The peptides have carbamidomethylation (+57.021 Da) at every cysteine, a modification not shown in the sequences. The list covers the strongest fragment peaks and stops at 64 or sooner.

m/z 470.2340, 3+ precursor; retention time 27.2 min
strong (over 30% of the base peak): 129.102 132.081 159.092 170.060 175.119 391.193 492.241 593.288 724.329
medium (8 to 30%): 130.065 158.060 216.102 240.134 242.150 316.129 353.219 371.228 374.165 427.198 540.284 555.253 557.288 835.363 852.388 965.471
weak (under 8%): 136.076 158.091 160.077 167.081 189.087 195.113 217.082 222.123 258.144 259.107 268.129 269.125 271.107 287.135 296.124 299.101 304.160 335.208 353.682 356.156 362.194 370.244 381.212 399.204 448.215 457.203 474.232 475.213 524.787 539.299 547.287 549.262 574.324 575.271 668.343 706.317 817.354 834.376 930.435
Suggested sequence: WEKLQMTTSER
Certainty: 0.99
Alternative assignments: none
Modified residues: none
Molecular formula: C60H97N17O20S
Monoisotopic mass: 1407.6816 Da
Fragment ions:
158.091  y1-NH3
159.092  Imm-W
175.119  y1
189.087  internal TS
217.082  internal SE
240.134  internal EK-H2O
242.150  internal LQ
258.144  internal EK
287.135  y2-NH3
304.160  y2
316.129  b2
353.219  internal EKL-H2O
370.244  internal KLQ
371.228  internal EKL
374.165  y3-NH3
391.193  y3
427.198  b3-NH3
474.232  y4-H2O
475.213  y4-NH3
492.241  y4
539.299  b4-H2O
540.284  b4-NH3
547.287  y9++
593.288  y5
668.343  b5-NH3
706.317  y6-H2O
724.329  y6
834.376  y7-H2O
835.363  y7-NH3
852.388  y7
965.471  y8

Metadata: Experimental condition: run type: standard. Tandem mass spectra were obtained by HCD. Origin: chemical peptide synthesis.